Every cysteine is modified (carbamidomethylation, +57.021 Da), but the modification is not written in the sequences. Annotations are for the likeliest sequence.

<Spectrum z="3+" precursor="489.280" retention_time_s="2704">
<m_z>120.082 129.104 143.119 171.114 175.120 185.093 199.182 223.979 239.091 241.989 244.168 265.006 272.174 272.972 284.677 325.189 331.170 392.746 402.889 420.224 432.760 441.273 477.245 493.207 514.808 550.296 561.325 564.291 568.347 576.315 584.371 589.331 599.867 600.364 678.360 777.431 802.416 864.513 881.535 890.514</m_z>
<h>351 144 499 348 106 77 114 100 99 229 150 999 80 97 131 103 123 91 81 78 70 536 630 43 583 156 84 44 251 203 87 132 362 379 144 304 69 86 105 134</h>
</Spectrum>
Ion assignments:
175.12  y1
272.17  y2
584.37  y5
392.75  y7++
881.54  y8
441.27  y8++
514.81  y9++
599.87  y11++
864.51  y8-NH3
432.76  y8-NH3++
420.22  b4-H2O
589.33  b11-NH3++
120.08  imm. F
600.36  y11++ 13C
Shortlist: {"(+42.01)-PQAVFPSIVGRPR": 0.90}
PTMs: acetylation on the N-terminus | Calculated monoisotopic mass: 1464.8201 Da | Intensity explained: 36% | Bonds covered: 7 of 12 | Taxon: Homo sapiens | Measured neutral mass: 1464.818 Da | Order not fixed by the main ion series: P1-Q2, A3-V4, S7-I8, V9-R11

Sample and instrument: The origin of the sample is Homo sapiens. Fragment ions were generated by HCD.